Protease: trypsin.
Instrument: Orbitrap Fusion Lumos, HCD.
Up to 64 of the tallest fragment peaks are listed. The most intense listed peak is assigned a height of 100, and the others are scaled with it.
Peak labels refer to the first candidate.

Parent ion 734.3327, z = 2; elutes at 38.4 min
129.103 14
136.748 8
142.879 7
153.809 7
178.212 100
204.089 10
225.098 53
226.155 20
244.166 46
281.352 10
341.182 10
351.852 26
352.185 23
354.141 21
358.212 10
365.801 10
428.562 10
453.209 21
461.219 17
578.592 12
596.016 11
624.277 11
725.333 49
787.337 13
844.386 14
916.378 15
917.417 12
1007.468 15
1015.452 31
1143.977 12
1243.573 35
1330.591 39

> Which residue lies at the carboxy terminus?
That is lysine (K).

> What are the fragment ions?
244.166: y2; 358.212: y3; 461.219: y4; 624.277: y5; 787.337: y6; 916.378: y7; 1015.452: y8; 1243.573: y10; 1330.591: y11; 225.098: b2; 354.141: b3; 453.209: b4; 844.386: b7; 129.103: y1-H2O; 226.155: y2-H2O; 341.182: y3-NH3; 725.333: precursor-H2O++

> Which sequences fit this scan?
- HSEVVEYYCNPK [99%]

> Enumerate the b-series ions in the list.
b2, b3, b4 and b7.

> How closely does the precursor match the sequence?
Theory gives m/z 734.3323; the error is then +0.6 ppm.

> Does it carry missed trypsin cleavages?
None present.